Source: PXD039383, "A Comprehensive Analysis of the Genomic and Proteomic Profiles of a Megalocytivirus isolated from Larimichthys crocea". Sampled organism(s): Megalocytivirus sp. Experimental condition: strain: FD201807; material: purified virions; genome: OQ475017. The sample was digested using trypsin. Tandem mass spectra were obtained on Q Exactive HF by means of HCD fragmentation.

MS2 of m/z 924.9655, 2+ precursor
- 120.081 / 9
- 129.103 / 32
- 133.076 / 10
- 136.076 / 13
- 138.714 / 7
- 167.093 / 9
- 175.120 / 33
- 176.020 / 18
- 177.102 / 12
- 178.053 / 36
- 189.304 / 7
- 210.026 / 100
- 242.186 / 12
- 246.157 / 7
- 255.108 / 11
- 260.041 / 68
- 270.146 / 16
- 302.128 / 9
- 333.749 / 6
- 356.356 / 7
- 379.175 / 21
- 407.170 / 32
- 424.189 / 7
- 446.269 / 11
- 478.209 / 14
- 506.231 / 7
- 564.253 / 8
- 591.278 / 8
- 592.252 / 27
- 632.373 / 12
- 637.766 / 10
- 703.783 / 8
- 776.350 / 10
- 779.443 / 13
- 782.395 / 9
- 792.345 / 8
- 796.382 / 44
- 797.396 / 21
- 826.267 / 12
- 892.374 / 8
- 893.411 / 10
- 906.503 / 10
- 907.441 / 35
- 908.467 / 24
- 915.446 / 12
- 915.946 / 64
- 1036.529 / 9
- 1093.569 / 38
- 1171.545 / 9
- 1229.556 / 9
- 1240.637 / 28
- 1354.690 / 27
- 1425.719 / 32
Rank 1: QTGHANFGQEFSVTVAR
Confidence in the match: highly likely
Modified residues: none; Formula: C80H121N25O26; Matched intensity: 35%; Stretches of unproven order: Q1-H4, G8-E10, S12-V13, T14-V15
Peaks accounted for:
120.081: immonium F
175.120: y1
246.157: y2
407.170: b4-NH3
424.189: b4
446.269: y4
478.209: b5-NH3
592.252: b6-NH3
632.373: y6
779.443: y7
915.946: precursor-H2O++
1093.569: y10
1240.637: y11
1354.690: y12
1425.719: y13